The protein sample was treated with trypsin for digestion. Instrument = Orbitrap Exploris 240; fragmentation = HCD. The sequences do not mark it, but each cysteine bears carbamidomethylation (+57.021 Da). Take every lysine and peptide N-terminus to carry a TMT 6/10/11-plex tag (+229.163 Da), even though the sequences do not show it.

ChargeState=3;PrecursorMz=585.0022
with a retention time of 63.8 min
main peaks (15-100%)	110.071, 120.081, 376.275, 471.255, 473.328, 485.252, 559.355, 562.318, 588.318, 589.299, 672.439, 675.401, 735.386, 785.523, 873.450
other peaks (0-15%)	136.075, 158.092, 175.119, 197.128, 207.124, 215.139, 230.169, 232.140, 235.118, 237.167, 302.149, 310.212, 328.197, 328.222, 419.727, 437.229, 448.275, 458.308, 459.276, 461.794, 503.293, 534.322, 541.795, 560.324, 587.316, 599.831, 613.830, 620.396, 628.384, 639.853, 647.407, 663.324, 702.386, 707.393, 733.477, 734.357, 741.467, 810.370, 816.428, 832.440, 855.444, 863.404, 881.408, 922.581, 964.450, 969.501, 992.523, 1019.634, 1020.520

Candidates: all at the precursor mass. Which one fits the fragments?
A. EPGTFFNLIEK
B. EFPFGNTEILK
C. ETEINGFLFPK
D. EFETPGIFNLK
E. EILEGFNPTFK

Option C: ETEINGFLFPK. b and y ions matched: 1 for A, 1 for B, 10 for C, 1 for D and 1 for E.

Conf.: high, 99%
Annotated peaks: 376.275 (y(1) +K); 473.328 (y(2) +P); 237.167 (y(2)^2); 620.396 (y(3) +F); 733.477 (y(4) +L); 589.299 (b(3) +ETE); 702.386 (b(4) +I); 816.428 (b(5) +N); 873.450 (b(6) +G); 1020.520 (b(7) +F); 855.444 (b(6)-H2O); 992.523 (a(7)); 120.081 (immonium F); 230.169 (tag ion)